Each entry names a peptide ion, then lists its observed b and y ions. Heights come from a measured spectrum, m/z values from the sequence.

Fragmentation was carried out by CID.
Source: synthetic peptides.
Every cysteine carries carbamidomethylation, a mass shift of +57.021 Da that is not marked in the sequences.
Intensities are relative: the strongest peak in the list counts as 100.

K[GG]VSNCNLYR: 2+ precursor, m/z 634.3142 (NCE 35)
338.182 = 10% [y2]
342.214 = 19% [b2]
429.246 = 7% [b3]
451.266 = 4% [y3]
543.289 = 3% [b4]
565.309 = 6% [y4]
703.319 = 2% [b5]
725.340 = 10% [y5]
817.362 = 2% [b6]
839.383 = 14% [y6]
926.415 = 100% [y7]
930.446 = 5% [b7]
1025.483 = 5% [y8]
1093.510 = 5% [b8]

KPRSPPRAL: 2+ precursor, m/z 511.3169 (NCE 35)
203.139 = 5% [y2]
226.155 = 5% [b2]
332.200 = 5% [b6²⁺]
359.240 = 14% [y3]
382.256 = 33% [b3]
398.743 = 62% [y7²⁺]
410.251 = 76% [b7²⁺]
445.770 = 52% [b8²⁺]
447.269 = 48% [y8²⁺]
456.293 = 10% [y4]
469.288 = 24% [b4]
553.346 = 62% [y5]
640.378 = 100% [y6]
796.479 = 10% [y7]
893.532 = 10% [y8]

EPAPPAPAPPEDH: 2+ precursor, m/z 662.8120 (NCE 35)
271.104 = 2% [y2]
381.674 = 1% [y7²⁺]
465.719 = 2% [y9²⁺]
497.199 = 4% [y4]
514.246 = 88% [y10²⁺]
549.764 = 17% [y11²⁺]
563.282 = 3% [b6]
594.252 = 56% [y5]
598.291 = 1% [y12²⁺]
731.372 = 4% [b8]
762.342 = 100% [y7]
833.379 = 3% [y8]
930.432 = 11% [y9]
1027.484 = 11% [y10]
1054.520 = 2% [b11]
1098.521 = 1% [y11]
1169.547 = 2% [b12]

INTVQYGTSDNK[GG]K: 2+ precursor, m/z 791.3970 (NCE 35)
228.134 = 3% [b2]
329.182 = 16% [b3]
389.251 = 6% [y2]
428.250 = 7% [b4]
503.294 = 21% [y3]
513.746 = 1% [y8²⁺]
556.309 = 8% [b5]
577.775 = 5% [y9²⁺]
618.321 = 17% [y4]
627.310 = 6% [y10²⁺]
677.833 = 34% [y11²⁺]
705.353 = 27% [y5]
718.344 = 4% [b12²⁺]
719.372 = 16% [b6]
734.855 = 34% [y12²⁺]
776.394 = 3% [b7]
806.400 = 18% [y6]
863.422 = 100% [y7]
877.441 = 4% [b8]
964.473 = 2% [b9]
1026.485 = 86% [y8]
1079.500 = 8% [b10]
1154.544 = 50% [y9]
1193.543 = 2% [b11]
1253.612 = 12% [y10]
1354.660 = 7% [y11]
1435.681 = 7% [b12]

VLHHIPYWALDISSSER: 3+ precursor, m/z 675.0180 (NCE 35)
304.162 = 2% [y2]
391.194 = 12% [y3]
430.742 = 2% [b7²⁺]
453.730 = 4% [y8²⁺]
478.226 = 35% [y4]
487.278 = 4% [b4]
489.249 = 2% [y9²⁺]
523.782 = 33% [b8²⁺]
559.301 = 100% [b9²⁺]
565.258 = 75% [y5]
582.288 = 46% [y10²⁺]
600.362 = 21% [b5]
615.843 = 81% [b10²⁺]
663.820 = 8% [y11²⁺]
712.346 = 10% [y12²⁺]
729.898 = 100% [b12²⁺]
773.414 = 62% [b13²⁺]
793.369 = 56% [y7]
816.930 = 17% [b14²⁺]
860.478 = 15% [b7]
906.453 = 27% [y8]
924.968 = 4% [b16²⁺]
977.490 = 10% [y9]
1046.557 = 4% [b8]
1117.594 = 6% [b9]

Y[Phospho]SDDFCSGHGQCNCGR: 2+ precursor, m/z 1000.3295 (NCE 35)
392.171 = 5% [y3]
446.096 = 1% [b3]
506.214 = 5% [y4]
523.206 = 11% [y9²⁺]
561.123 = 4% [b4]
566.722 = 17% [y10²⁺]
603.682 = 2% [b10²⁺]
646.737 = 9% [y11²⁺]
666.245 = 26% [y5]
708.191 = 4% [b5]
720.272 = 56% [y12²⁺]
747.726 = 6% [b12²⁺]
777.785 = 69% [y13²⁺]
794.303 = 4% [y6]
804.748 = 5% [b13²⁺]
835.299 = 2% [y14²⁺]
851.325 = 100% [y7]
868.222 = 5% [b6]
878.815 = 2% [y15²⁺]
884.763 = 7% [b14²⁺]
913.274 = 7% [b15²⁺]
955.254 = 9% [b7]
988.384 = 26% [y8]
1045.405 = 23% [y9]
1132.437 = 32% [y10]
1149.334 = 34% [b9]
1206.356 = 7% [b10]
1292.468 = 17% [y11]
1334.414 = 8% [b11]
1439.536 = 5% [y12]
1494.445 = 1% [b12]
1554.563 = 1% [y13]
1608.488 = 8% [b13]

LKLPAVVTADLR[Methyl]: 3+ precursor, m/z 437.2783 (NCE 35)
189.135 = 2% [y1]
242.186 = 8% [b2]
244.645 = 3% [y4²⁺]
295.169 = 50% [y5²⁺]
302.219 = 19% [y2]
311.718 = 13% [b6²⁺]
344.703 = 50% [y6²⁺]
355.270 = 3% [b3]
361.252 = 100% [b7²⁺]
394.237 = 5% [y7²⁺]
411.776 = 53% [b8²⁺]
417.246 = 42% [y3]
429.756 = 1% [y8²⁺]
447.295 = 6% [b9²⁺]
478.282 = 2% [y9²⁺]
488.283 = 53% [y4]
504.808 = 9% [b10²⁺]
523.360 = 5% [b5]
534.824 = 5% [y10²⁺]
561.350 = 3% [b11²⁺]
589.330 = 82% [y5]
598.872 = 3% [y11²⁺]
622.429 = 48% [b6]
688.399 = 9% [y6]
721.497 = 22% [b7]
822.545 = 1% [b8]

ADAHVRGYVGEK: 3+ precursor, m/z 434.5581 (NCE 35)
147.113 = 9% [y1]
187.071 = 13% [b2]
258.108 = 4% [b3]
325.672 = 7% [b6²⁺]
326.669 = 2% [y6²⁺]
333.177 = 4% [y3]
395.167 = 9% [b4]
404.719 = 31% [y7²⁺]
454.253 = 49% [y8²⁺]
485.249 = 16% [b9²⁺]
494.236 = 13% [b5]
513.759 = 16% [b10²⁺]
522.783 = 42% [y9²⁺]
558.301 = 100% [y10²⁺]
578.281 = 36% [b11²⁺]
615.815 = 80% [y11²⁺]
652.330 = 7% [y6]
969.490 = 2% [b9]

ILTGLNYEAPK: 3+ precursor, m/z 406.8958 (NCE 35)
147.113 = 3% [y1]
222.626 = 3% [y4²⁺]
227.175 = 3% [b2]
244.166 = 10% [y2]
304.158 = 21% [y5²⁺]
315.203 = 60% [y3]
361.179 = 21% [y6²⁺]
385.245 = 3% [b4]
444.245 = 100% [y4]
446.232 = 1% [y8²⁺]
496.756 = 3% [y9²⁺]
498.329 = 6% [b5]
553.298 = 3% [y10²⁺]
607.309 = 28% [y5]
612.372 = 3% [b6]
721.352 = 3% [y6]

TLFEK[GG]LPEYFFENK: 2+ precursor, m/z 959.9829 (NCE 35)
362.207 = 2% [b3]
390.198 = 4% [y3]
491.250 = 4% [b4]
537.267 = 9% [y4]
593.793 = 2% [y9²⁺]
618.319 = 2% [b9²⁺]
684.335 = 10% [y5]
691.853 = 2% [b10²⁺]
714.862 = 8% [y10²⁺]
733.388 = 11% [b5]
765.387 = 1% [b11²⁺]
779.383 = 6% [y11²⁺]
829.909 = 10% [b12²⁺]
846.472 = 53% [b6]
847.398 = 29% [y6]
852.917 = 42% [y12²⁺]
886.930 = 5% [b13²⁺]
909.459 = 3% [y13²⁺]
943.525 = 7% [b7]
976.441 = 3% [y7]
1072.567 = 4% [b8]
1073.494 = 100% [y8]
1186.578 = 29% [y9]
1235.631 = 6% [b9]
1382.699 = 4% [b10]
1428.716 = 8% [y10]
1529.767 = 4% [b11]
1658.810 = 3% [b12]
1772.853 = 2% [b13]

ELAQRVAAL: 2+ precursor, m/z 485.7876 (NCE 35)
203.139 = 41% [y2]
243.134 = 9% [b2]
274.176 = 8% [y3]
314.171 = 4% [b3]
329.206 = 9% [y6²⁺]
349.203 = 2% [b6²⁺]
364.724 = 8% [y7²⁺]
373.245 = 14% [y4]
384.722 = 12% [b7²⁺]
420.240 = 100% [b8²⁺]
421.266 = 20% [y8²⁺]
442.230 = 24% [b4]
529.346 = 15% [y5]
598.331 = 7% [b5]
657.404 = 9% [y6]
697.399 = 10% [b6]
728.441 = 17% [y7]
768.436 = 32% [b7]
839.473 = 21% [b8]